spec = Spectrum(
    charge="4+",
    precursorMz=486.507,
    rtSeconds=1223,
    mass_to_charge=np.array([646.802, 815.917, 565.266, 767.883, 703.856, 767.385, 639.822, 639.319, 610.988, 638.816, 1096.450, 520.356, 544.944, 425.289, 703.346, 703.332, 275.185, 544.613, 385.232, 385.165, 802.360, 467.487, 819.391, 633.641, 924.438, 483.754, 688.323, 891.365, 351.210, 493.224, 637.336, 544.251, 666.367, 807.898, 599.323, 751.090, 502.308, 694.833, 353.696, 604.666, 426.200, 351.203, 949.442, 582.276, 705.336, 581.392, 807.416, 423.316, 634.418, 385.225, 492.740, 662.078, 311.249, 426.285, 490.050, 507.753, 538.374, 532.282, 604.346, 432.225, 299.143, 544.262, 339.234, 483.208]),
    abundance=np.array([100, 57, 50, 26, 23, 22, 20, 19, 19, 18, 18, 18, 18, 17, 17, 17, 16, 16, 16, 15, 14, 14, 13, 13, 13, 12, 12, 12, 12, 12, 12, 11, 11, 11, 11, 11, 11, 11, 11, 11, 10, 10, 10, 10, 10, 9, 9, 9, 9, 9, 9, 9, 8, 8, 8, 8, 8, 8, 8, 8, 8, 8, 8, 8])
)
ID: [+42.0106]-AAKPKLYYFNGRGRME - near certain, 99%
Modifications: acetylation on the N-terminus
Elemental formula: C88H135N25O23S
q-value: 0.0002
Measured neutral mass: 1941.999 Da
Residues whose order the peaks leave open: A1-K3, Y8-F9, G11-M15
Ions assigned: 646.802 y10++, 815.917 y13++, 565.266 y9++, 767.883 y12++ isotope, 767.385 y12++, 639.822 b11-NH3++, 425.289 internal AKPK, 703.332 y11++, 802.360 y7-NH3+, 819.391 y7+, 688.323 y6-NH3+, 599.323 b15+++, 502.308 internal PKLY, 694.833 y11-NH3++, 949.442 y8-NH3+, 705.336 y6+

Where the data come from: Source species: Mus musculus. The study builds a DIA-MS peptidomics workflow for mouse plasma, using organ-derived peptides to make empirical spectral libraries. Peptide extracts from plasma and eleven organs were acquired by DDA and DIA, used to build libraries, and then applied to plasma DIA data. The sample: material: liver; extract: endogenous peptide extract. The experiment did not involve protease digestion of the sample. Tandem mass spectra were obtained on timsTOF HT.